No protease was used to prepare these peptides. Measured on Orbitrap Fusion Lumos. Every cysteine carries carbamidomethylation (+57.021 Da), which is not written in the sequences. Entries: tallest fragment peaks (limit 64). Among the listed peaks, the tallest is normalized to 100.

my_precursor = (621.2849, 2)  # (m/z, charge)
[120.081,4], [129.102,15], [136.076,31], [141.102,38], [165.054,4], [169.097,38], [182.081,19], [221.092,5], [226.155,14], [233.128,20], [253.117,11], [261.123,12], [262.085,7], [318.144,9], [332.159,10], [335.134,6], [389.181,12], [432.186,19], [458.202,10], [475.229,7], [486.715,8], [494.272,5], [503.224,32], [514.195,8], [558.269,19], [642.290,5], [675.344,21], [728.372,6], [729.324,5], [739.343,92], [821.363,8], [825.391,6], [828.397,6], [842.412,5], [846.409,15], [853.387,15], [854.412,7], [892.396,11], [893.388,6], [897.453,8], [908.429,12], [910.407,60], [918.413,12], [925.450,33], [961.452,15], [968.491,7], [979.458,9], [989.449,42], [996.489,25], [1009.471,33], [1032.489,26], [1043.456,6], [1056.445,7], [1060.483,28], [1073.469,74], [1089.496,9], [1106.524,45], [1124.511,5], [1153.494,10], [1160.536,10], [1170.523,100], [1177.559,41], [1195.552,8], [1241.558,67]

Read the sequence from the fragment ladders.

The precursor, m/z 621.2849 with charge state 2+, has neutral mass 1240.555 Da.

y series, reading in from the C-terminus, initial value water plus a proton (19.018):
y1 182.081: +163.063 = Y
y2 253.117: +71.036 = A
y4 514.195: +261.078 = possibly C(+57.02) + T, or M(+15.99) + N (order not shown)
y5 642.290: +128.095 = K
y6 739.343: +97.053 = P
y7 853.387: +114.044 = N
y8 910.407: +57.020 = G
y9 1073.469: +163.062 = Y
y10 1170.523: +97.054 = P
What remains between the final y ion and the whole peptide (MH+)? 71.04 = A

Reading the b ions from the N-terminus, with a proton (1.007) as the start:
b2 169.097: +168.090 = possibly A + P (order not shown)
b3 332.159: +163.062 = Y
b4 389.181: +57.022 = G
b5 503.224: +114.043 = N
b7 728.372: +225.148 = possibly K + P (order not shown)
b8 842.412: +114.040 = N
b9 989.449: +147.037 = M(+15.99)
b10 1060.483: +71.034 = A
MH+ minus water minus the last b ion: 163.07 = Y

The peptide that matches is APYGNPKNM(ox)AY, with a calculated mass of 1240.555 Da.

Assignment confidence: 99%
Peak assignments: immonium Y 136.076; a2 141.102; b2 169.097; y1 182.081; YG internal 221.092; PK internal 226.155; PY-28 internal 233.128; y2 253.117; PY internal 261.123; NM(ox) internal 262.085; PYG internal 318.144; b3 332.159; YGN internal 335.134; b4 389.181; PYGN internal 432.186; a5 475.229; b9-17(2+) 486.715; b5 503.224; y4 514.195; PKNM(ox)A internal 558.269; y5 642.290; y6-64 675.344; b7 728.372; y6 739.343; b8-17 825.391; b8 842.412; y8-64 846.409; y7 853.387; y8-17 893.388; y8 910.407; b9-64 925.450; a9 961.452; b9 989.449; b10-64 996.489; y9-64 1009.471; a10 1032.489; b10-17 1043.456; y9-17 1056.445; b10 1060.483; y9 1073.469; y10-64 1106.524; y10-17 1153.494; y10 1170.523; prec 1241.558